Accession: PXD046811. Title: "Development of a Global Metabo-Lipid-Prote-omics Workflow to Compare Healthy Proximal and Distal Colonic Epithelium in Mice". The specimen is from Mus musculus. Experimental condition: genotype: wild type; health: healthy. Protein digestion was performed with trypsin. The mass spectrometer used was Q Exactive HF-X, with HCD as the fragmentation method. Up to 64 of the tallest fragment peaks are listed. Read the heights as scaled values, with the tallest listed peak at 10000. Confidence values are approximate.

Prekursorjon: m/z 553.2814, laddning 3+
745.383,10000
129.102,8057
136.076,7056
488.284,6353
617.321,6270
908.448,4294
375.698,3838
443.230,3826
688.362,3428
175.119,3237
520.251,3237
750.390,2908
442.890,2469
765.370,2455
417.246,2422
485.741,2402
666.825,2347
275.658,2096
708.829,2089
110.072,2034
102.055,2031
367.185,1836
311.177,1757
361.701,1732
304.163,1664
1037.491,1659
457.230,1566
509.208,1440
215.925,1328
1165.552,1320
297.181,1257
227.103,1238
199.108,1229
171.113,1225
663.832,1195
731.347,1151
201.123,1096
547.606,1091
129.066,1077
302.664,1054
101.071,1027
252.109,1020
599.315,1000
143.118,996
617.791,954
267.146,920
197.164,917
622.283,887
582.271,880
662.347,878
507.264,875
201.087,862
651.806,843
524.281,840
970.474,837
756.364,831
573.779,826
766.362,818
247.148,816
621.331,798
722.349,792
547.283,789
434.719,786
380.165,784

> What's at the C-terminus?
R, arginine.

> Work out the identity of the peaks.
y1 +R 175.119, y2 +E 304.163, y3 +L 417.246, y4 +A 488.284, y5 +E 617.321, y6 +A 688.362, y7 +G 745.383, y8 +Y 908.448, y9 +E 1037.491, y11 +GA 1165.552, y12++ +H 651.806, y14++ +GG 708.829, y15++ +I 765.370, b5++ 247.148, b6++ +G 275.658, b7++ +A 311.177, b8 +E 750.390, b8++ 375.698, b9++ +Y 457.230, b10 +G 970.474, b10++ 485.741, y5-H2O 599.315, y15-H2O++ 756.364, b6-NH3++ 267.146, b7-NH3++ 302.664, b8-NH3++ 367.185, precursor-H2O+++ 547.283, precursor-NH3+++ 547.606, int GA-CO 101.071, int GA 129.066, int IG-CO 143.118, int IG 171.113, int AE 201.087, int GGH 252.109, immonium E 102.055, immonium H 110.072, immonium Y 136.076

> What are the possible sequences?
KIGGHGAEYGAEALER
Certainty: 99%